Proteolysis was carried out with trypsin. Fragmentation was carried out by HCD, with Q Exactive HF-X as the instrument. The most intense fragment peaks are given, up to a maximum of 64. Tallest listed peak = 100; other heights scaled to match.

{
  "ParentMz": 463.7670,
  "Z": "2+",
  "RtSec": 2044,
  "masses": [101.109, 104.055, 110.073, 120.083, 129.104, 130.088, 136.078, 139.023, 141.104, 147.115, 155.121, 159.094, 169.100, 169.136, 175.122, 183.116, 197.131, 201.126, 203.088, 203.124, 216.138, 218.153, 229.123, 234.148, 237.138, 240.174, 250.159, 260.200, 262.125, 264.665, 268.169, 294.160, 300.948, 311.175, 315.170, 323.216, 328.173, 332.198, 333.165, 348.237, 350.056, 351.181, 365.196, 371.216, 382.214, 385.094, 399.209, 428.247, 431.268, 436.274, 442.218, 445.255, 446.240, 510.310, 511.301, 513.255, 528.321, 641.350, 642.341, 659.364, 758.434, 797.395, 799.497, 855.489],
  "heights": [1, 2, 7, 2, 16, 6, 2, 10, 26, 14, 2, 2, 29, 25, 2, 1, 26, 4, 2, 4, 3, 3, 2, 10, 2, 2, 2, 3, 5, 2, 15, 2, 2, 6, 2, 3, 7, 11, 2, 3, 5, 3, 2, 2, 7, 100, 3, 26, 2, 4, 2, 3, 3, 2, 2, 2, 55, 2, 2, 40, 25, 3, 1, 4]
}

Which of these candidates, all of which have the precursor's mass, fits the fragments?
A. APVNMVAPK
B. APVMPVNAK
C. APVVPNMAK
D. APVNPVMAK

APVMPVNAK, candidate B.

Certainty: very strong, 99%
Fragment ions: 147.115 [y1] | 218.153 [y2] | 332.198 [y3] | 431.268 [y4] | 216.138 [y4++] | 528.321 [y5] | 264.665 [y5++] | 659.364 [y6] | 758.434 [y7] | 855.489 [y8] | 428.247 [y8++] | 169.100 [b2] | 268.169 [b3] | 399.209 [b4] | 129.104 [y1-H2O] | 130.088 [y1-NH3] | 201.126 [y2-NH3] | 315.170 [y3-NH3] | 642.341 [y6-NH3] | 250.159 [b3-H2O] | 141.104 [a2] | 240.174 [a3] | 371.216 [a4] | 169.136 [internal PV-CO] | 197.131 [internal PV] | 311.175 [internal PVN] | 328.173 [internal PVM] | 382.214 [internal PVNA] | 442.218 [internal MPVN] | 101.109 [imm K] | 104.055 [imm M]